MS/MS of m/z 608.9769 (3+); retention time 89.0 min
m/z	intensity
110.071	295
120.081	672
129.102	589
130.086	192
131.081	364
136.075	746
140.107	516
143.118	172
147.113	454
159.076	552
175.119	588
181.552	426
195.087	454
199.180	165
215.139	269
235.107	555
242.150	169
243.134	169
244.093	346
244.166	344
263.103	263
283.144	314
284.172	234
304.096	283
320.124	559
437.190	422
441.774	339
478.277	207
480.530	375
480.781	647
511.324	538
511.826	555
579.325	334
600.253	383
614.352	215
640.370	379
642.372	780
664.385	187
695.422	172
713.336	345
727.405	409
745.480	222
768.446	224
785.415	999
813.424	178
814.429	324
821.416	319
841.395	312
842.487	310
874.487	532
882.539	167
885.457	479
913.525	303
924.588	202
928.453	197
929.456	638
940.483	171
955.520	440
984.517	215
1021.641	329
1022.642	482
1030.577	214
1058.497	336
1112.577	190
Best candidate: HGNQYIQVNEPWK[Propionyl]R, fairly high
Modifications: propionylation on K13
Source protein: Methionine--tRNA ligase, cytoplasmic (MARS1, P56192)
Species: Homo sapiens
Neutral mass: 1823.909 Da
Identified fragments: {"y4": 642.372, "imm. Y": 136.075, "y1": 175.119, "y6": 885.457, "b2": 195.087, "b4": 437.190, "b5": 600.253, "b6": 713.336, "b7": 841.395, "imm. H": 110.071, "y7": 984.517, "y8": 1112.577}

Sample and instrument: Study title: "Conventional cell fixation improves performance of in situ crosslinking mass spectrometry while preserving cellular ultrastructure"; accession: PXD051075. The study's record names Escherichia coli and Homo sapiens. Conditions of this sample: strain: A549; material: cells; treatment: 4% formaldehyde fixation; dose: 1 mM labeling reagent; time: 30 min labeling; medium: Ham's F-12K with 10% FBS. Cleaved with trypsin. Fragmentation by HCD; spectra measured on Orbitrap Eclipse.